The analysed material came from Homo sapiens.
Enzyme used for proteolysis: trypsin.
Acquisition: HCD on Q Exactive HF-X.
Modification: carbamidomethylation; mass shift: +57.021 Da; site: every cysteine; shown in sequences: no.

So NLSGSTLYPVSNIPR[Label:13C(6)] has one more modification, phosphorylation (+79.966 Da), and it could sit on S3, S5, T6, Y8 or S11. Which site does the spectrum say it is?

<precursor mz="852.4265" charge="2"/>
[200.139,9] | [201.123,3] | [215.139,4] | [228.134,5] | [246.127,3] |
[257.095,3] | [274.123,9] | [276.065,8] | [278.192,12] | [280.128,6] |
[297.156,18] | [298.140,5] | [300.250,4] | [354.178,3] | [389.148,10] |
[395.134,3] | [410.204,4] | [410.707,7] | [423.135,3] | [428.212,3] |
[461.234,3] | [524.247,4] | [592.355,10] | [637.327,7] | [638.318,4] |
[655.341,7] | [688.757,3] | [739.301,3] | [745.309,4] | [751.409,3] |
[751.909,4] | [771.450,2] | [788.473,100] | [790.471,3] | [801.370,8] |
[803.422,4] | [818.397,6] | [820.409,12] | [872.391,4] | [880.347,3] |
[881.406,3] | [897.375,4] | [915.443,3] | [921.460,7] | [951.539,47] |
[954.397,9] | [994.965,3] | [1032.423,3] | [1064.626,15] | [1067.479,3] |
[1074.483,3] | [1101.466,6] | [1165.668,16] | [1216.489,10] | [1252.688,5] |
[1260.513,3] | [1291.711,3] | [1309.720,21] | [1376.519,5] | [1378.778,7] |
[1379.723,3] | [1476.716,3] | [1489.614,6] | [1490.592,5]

The modification sits at S3, so the peptide is NLS[Phospho]GSTLYPVSNIPR[Label:13C(6)]. Localization to S3 is in line with b_3 at 395.134, y_11 at 1252.688 and y_12 at 1309.720; localization to S5 is not. For y_10 at 1165.668, y_11 at 1252.688 and y_12 at 1309.720, S3 gives a match and placement on T6 gives none. Evidence: y_8 at 951.539, y_10 at 1165.668 and y_12 at 1309.720. Fits S3. Does not fit Y8.

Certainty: confident
Fragment annotation: a_2 200.139, internal TL 215.139, b_2 228.134, y_2 278.192, b_3-H3PO4 297.156, b_4-H3PO4 354.178, b_3 395.134, y_5 592.355, b_7-H3PO4 655.341, y_7-NH3 771.450, y_7 788.473, b_8-H3PO4 818.397, y_8 951.539, y_9 1064.626, y_10 1165.668, y_11 1252.688, y_12-H2O 1291.711, y_12 1309.720, y_13 1476.716